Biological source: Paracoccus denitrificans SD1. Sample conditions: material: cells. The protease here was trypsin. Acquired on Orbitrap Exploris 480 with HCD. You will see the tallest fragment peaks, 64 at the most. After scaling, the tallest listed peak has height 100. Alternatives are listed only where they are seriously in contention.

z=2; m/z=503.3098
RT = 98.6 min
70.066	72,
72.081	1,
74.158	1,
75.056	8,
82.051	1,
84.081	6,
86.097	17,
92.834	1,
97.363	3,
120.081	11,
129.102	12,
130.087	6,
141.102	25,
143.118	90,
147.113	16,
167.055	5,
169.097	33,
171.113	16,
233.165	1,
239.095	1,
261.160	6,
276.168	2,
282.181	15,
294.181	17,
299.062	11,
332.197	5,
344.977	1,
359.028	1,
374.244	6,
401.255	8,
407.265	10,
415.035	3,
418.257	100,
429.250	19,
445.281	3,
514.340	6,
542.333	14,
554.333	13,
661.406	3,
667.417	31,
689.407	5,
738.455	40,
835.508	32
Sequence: GIPALFLFK
Estimated probability: 99%
Formula: C52H80N10O10; Precursor mass error: -0.8 ppm; Bonds covered: 7 of 8; Protein match: Thioredoxin (Pden_2793, A1B5T3); Measured neutral mass: 1004.605 Da; Order not shown by the fragments: G1-I2
Interpreted peaks: 70.066 imm. P | 84.081 imm. K-NH3 | 86.097 imm. L/I | 120.081 imm. F | 129.102 y1-H2O | 130.087 y1-NH3 | 141.102 int(PA-CO) | 143.118 a2 | 147.113 y1 | 169.097 int(PA) | 171.113 b2 | 233.165 int(LF-CO) | 261.160 int(LF) | 276.168 y2-H2O | 282.181 int(IPA) | 294.181 y2 | 332.197 int(ALF) | 374.244 int(LFL) | 407.265 y3 | 418.257 y7^2+ | 429.250 int(PALF) | 445.281 int(ALFL) | 542.333 int(PALFL) | 554.333 y4 | 667.417 y5 | 689.407 int(PALFLF) | 738.455 y6 | 835.508 y7